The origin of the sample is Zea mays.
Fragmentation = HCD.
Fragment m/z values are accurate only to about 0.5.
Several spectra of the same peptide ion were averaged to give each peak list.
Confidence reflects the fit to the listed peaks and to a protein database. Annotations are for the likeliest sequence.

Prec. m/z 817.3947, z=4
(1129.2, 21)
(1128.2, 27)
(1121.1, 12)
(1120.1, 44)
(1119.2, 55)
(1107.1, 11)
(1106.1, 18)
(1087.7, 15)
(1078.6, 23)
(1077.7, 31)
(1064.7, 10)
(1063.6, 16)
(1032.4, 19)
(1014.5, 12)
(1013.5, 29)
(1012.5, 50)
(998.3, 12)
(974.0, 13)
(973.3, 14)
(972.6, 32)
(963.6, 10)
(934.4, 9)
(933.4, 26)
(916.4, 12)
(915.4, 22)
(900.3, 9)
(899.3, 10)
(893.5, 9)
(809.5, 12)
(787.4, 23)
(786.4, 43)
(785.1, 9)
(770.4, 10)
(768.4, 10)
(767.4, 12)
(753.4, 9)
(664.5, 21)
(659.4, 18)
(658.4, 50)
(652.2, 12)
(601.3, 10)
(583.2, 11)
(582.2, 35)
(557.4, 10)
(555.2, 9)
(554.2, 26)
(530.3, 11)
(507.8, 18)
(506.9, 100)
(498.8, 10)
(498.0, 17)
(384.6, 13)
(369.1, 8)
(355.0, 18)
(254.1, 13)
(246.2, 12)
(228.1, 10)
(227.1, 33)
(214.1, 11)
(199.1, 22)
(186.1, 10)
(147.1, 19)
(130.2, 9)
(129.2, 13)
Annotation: 147.1 y1+ +K; 246.2 y2+ +V; 530.3 y5+ +ANV; 601.3 y6+ +A; 658.4 y7+ +G; 786.4 y8+ +Q; 915.4 y9+ +E; 1012.5 y10+ +P; 506.9 y10++; 557.4 y11++ +T; 214.1 b2+ +VN; 582.2 b5+ +C(cam)AH; 899.3 b8+ +PGY; 998.3 b9+ +V; 893.5 b16++; 972.6 b18++ +TG; 1077.7 b20++ +PL; 1128.2 b21++ +T; 1119.2 b21-H2O++; 186.1 a2+; 554.2 a5+; 583.2 b5+ iso1; 659.4 y7+ iso1; 787.4 y8+ iso1; 916.4 y9+ iso1; 1013.5 y10+ iso1
Peptide call: VNC(cam)AHPGYVSTDM(ox)TVHTGPLTPEQGAANVVK [firm]
Matched intensity: 54% | Residues whose order the peaks leave open: V1-N2, C3-H5, P6-Y8, S10-H16, T17-G18, P19-L20, A27-V29